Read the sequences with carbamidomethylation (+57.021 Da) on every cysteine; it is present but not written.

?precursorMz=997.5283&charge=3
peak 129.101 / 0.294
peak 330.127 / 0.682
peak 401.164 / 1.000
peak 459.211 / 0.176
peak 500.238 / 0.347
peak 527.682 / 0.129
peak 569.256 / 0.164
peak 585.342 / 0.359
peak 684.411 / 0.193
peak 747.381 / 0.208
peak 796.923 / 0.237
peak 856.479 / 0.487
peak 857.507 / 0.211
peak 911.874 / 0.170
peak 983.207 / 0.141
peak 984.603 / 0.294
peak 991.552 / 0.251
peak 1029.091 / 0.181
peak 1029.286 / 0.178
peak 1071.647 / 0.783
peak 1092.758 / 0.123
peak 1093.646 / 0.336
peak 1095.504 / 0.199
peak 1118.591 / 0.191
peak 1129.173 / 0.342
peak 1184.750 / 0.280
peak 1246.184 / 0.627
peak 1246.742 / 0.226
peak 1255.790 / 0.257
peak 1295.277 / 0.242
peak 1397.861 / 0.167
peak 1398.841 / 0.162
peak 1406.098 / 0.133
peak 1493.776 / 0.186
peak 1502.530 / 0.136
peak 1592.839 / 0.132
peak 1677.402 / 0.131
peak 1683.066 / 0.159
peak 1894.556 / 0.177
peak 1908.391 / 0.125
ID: [Carbamyl]-TDAAVSFAKDFLAGGVAAAISKTAVAPIER
How sure: 60%
Precursor neutral mass: 2989.563 Da
Fragment matches: 1071.647: y10; 856.479: y8; 585.342: y5; 984.603: y9; 991.552: precursor-H2O 3+; 684.411: y6; 1118.591: b23 2+; 1029.091: y21 2+

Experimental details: Species: Homo sapiens. Protease for the digest: trypsin. Fragmented using HCD.